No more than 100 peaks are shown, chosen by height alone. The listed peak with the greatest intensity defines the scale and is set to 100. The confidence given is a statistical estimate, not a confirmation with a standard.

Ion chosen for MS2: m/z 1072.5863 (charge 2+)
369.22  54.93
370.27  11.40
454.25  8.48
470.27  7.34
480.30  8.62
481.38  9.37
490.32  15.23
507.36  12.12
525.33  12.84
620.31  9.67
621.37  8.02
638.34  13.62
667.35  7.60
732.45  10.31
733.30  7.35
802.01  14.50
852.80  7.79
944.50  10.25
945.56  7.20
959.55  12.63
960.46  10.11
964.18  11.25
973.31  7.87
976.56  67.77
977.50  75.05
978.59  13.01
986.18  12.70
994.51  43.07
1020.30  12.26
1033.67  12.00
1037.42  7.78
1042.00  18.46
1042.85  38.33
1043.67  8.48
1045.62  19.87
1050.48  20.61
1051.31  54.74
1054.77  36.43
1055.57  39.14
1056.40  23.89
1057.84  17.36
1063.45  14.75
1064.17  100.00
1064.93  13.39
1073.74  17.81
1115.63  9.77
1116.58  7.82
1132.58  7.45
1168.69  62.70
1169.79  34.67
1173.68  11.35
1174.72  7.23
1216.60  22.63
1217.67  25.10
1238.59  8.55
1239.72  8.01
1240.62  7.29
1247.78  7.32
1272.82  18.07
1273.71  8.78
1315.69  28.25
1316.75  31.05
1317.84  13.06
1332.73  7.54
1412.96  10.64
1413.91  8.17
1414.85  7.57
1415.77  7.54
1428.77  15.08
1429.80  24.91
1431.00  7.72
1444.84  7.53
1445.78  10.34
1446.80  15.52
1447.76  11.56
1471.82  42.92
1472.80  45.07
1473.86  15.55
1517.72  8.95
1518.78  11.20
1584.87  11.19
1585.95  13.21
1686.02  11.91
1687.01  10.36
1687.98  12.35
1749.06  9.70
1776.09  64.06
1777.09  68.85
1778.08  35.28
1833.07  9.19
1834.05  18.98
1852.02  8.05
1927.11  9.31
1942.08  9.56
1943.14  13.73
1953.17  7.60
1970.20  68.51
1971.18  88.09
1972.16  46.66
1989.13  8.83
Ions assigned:
y(3): 369.22
y(6): 732.45
y(8): 976.56
y(9): 1132.58
y(11): 1332.73
b(12): 1168.69
b(14): 1412.96
b(17): 1776.09
b(18): 1833.07
b(19): 1970.20
y(4)-H2O: 480.30
y(4)-NH3: 481.38
y(8)-NH3: 959.55
y(9)-NH3: 1115.63
y(10)-NH3: 1216.60
y(11)-NH3: 1315.69
y(14)-NH3: 1584.87
y(15)-NH3: 1686.02
y(18)-NH3: 1927.11
b(6)-H2O: 525.33
b(7)-H2O: 638.34
b(13)-H2O: 1247.78
b(19)-NH3: 1953.17
y(3) iso1: 370.27
y(9)-NH3 iso1: 1116.58
b(12) iso1: 1169.79
b(14) iso1: 1413.91
y(14)-NH3 iso1: 1585.95
y(15)-NH3 iso1: 1687.01
b(17) iso1: 1777.09
b(19) iso1: 1971.18
Possible peptides:
1. SLGALTIGVVTRPFSFEGHR [highly likely]
Error: +2.0 ppm | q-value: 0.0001 | Organism: Cutibacterium granulosum | Observed mass: 2143.158 Da | Stretches of unproven order: S1-V9, V10-T11, P13-F14, S15-E17

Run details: Sample species: Cutibacterium granulosum DSM 20700. enzyme=trypsin. Mass spectrometer Orbitrap Fusion Lumos, fragmentation CID. Fragments were measured at unit resolution, so match them within 0.5 m/z.